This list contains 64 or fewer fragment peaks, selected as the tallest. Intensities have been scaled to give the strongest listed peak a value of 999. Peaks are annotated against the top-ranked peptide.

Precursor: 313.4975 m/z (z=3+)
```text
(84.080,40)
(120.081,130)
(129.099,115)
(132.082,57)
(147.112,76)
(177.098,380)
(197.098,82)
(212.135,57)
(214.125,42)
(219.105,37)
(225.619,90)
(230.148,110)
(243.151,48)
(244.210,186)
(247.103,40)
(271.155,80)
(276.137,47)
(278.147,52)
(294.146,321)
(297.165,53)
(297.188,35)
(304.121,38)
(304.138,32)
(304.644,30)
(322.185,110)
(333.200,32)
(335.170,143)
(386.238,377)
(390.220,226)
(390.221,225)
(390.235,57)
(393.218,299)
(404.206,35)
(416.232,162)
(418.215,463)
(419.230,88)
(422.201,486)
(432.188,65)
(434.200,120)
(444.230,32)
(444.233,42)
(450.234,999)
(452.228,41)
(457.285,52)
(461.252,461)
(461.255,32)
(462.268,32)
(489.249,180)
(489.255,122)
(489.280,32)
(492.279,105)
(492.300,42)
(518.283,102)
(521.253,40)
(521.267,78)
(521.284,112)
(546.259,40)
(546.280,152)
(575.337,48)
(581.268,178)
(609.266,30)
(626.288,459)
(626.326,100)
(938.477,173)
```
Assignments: 147.112 y1 +K | 294.146 y2 +M(ox) | 393.218 y3 +V | 450.234 y4 +G | 225.619 y4 2+ | 521.267 y5 +A | 214.125 b2 +GR | 271.155 b3 +G | 418.215 b4 +F | 489.255 b5 +A | 546.280 b6 +G | 230.148 y2-CH4SO | 276.137 y2-H2O | 386.238 y4-CH4SO | 197.098 b2-NH3 | 243.151 a3 | 390.221 a4 | 518.283 a6 | 938.477 precursor | 84.080 K-NH3 immonium | 120.081 F immonium
Top candidate: GRGFAGVM(ox)K
Certainty: high, 99%
Mods: oxidation on M8
Formula: C40H67N13O11S
Calculated mass: 937.4804 Da
Mass error: -10.3 ppm
Intensity explained: 46%
Bond coverage: 7 of 8
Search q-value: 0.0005
Protein match: Large ribosomal subunit protein uL3 (rplC, P56031)
Protein positions: 102-110
Taxon: Helicobacter pylori
Precursor neutral mass: 937.471 Da
Order taken from the database: G1-R2

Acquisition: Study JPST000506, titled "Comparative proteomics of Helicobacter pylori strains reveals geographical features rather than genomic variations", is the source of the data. Conditions of this sample: organism: Helicobacter pylori. The protease here was trypsin.